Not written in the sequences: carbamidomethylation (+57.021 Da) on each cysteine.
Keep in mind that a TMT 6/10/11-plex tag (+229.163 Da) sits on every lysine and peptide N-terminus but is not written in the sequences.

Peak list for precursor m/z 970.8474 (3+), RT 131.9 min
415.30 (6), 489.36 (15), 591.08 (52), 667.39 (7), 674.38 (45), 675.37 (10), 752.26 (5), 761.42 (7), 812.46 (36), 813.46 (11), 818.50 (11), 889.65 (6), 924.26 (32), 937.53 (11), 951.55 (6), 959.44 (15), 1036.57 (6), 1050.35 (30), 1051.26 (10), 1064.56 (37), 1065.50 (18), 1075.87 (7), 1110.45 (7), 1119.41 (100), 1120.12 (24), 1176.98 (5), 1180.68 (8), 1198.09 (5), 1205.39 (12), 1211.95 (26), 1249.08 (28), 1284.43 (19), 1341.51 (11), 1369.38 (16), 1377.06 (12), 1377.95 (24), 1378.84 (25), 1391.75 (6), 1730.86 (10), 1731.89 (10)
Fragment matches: 415.30 (b2); 489.36 (y5); 591.08 (y11 2+); 674.38 (b5); 675.37 (b5 13C); 761.42 (b6); 812.46 (y8); 813.46 (y8 13C); 818.50 (b7 or y15 2+); 924.26 (y17 2+); 937.53 (a8); 951.55 (y9-NH3); 1036.57 (a9); 1050.35 (b18 2+); 1064.56 (b9); 1065.50 (b9 13C); 1075.87 (y20 2+); 1119.41 (y21 2+); 1176.98 (y22 2+); 1180.68 (y11); 1205.39 (y23 2+); 1211.95 (b21 2+); 1249.08 (y24 2+); 1284.43 (y25 2+); 1391.75 (y13-NH3); 1730.86 (b15); 1731.89 (b15 13C)
Possible identities:
1. NASGDSGFVPNNILDIVRPPESGLGR | probable
Modified residues: only the fixed ones
Mass error: +0.2 ppm
Intensity explained: 77%
Bonds covered: 10 of 25
Source protein: Epidermal growth factor receptor kinase substrate 8 (EPS8, Q12929)
Species: Homo sapiens
Stretches of unproven order: G7-V9, P10-D15, I16-R18, P19-E21, S22-R26

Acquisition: The sample originates from Homo sapiens. The proteins underwent trypsin digestion. Recorded with CID fragmentation (instrument: Orbitrap Fusion Lumos). Fragment m/z values are accurate only to about 0.5.